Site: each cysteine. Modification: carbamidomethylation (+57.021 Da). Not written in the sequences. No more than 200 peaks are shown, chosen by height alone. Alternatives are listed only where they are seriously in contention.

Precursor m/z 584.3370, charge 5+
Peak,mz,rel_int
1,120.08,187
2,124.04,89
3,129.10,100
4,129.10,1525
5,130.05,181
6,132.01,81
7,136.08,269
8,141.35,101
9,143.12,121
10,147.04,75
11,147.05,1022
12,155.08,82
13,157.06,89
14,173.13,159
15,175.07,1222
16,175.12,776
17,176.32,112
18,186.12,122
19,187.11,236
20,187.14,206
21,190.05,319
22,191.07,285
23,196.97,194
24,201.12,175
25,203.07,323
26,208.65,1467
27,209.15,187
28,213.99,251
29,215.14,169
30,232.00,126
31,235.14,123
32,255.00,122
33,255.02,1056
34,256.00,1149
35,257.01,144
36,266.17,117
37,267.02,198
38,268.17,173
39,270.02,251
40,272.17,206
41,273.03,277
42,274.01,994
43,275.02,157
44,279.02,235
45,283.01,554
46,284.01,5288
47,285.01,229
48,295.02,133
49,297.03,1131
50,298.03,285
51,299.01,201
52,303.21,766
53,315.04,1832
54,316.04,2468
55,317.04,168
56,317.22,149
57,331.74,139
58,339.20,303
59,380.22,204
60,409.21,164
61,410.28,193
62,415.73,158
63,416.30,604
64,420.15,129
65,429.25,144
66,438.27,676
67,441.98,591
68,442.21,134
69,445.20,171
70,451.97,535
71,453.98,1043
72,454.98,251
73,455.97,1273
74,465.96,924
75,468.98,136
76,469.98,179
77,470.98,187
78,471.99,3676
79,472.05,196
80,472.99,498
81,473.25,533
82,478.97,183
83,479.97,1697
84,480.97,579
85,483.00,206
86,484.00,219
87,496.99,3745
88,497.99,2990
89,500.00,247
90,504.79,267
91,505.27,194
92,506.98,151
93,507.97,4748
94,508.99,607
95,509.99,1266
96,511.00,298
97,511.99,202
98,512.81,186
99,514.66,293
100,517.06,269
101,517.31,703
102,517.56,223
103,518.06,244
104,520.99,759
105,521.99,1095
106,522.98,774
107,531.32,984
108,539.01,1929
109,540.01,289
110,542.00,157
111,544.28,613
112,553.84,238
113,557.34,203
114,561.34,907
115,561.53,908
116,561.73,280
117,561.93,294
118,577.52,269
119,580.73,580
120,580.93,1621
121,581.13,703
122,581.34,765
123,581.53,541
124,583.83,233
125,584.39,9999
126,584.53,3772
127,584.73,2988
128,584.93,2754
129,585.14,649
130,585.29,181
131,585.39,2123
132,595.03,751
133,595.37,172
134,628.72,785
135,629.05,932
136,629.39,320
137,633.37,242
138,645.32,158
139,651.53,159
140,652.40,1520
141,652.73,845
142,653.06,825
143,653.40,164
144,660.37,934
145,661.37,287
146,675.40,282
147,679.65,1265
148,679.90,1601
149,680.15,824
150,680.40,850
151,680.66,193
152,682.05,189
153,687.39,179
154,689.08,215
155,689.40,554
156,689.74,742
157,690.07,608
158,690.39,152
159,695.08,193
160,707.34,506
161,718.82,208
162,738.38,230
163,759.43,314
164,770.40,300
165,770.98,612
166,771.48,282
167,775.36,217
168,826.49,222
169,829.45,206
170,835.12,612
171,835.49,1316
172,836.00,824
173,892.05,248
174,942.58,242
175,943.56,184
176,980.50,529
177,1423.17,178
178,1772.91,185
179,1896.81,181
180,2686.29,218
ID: DSGGKVYKQATIESLKRVVVVEDIKR
Reliability: 0.99
PTMs: none; Formula: C128H221N37O40; Calculated mass: 2916.6397 Da; Precursor mass error: +3.1 ppm; Share of listed intensity explained: 19%; Neutral mass: 2916.649 Da
What each peak is: 136.08 = Y immonium | 175.07 = a(2)+ | 175.12 = y(1)+ | 203.07 = b(2)+ | 208.65 = y(3)++ | 209.15 = y(3)++ iso1 | 266.17 = y(4)++ | 303.21 = y(2)+ | 380.22 = y(6)++ | 409.21 = b(8)-H2O++ | 416.30 = y(3)+ | 429.25 = internal KQAT | 445.20 = b(5)+ | 473.25 = b(9)-H2O++ | 531.32 = y(4)+ | 544.28 = b(6)+ | 557.34 = y(14)+++ | 580.73 = parent-H2O^5 | 580.93 = parent-NH3^5 | 581.13 = parent-NH3^5 iso1 | 581.34 = parent-NH3^5 iso2 | 581.53 = parent-NH3^5 iso3 | 595.03 = y(15)+++ | 595.37 = y(15)+++ iso1 | 628.72 = y(16)+++ | 629.05 = y(16)+++ iso1 | 629.39 = y(16)+++ iso2 | 652.40 = y(17)+++ | 652.73 = y(17)+++ iso1 | 653.06 = y(17)+++ iso2 | 653.40 = y(17)+++ iso3 | 660.37 = y(5)+ | 661.37 = y(5)+ iso1 | 687.39 = b(19)+++ | 695.08 = y(18)+++ | 707.34 = b(7)+ | 759.43 = y(6)+ | 770.98 = y(13)++ | 826.49 = y(14)-H2O++ | 892.05 = y(15)++ | 942.58 = y(16)++

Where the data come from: Sample organism: Homo sapiens. The digestion used trypsin. Ion dissociation was performed by HCD.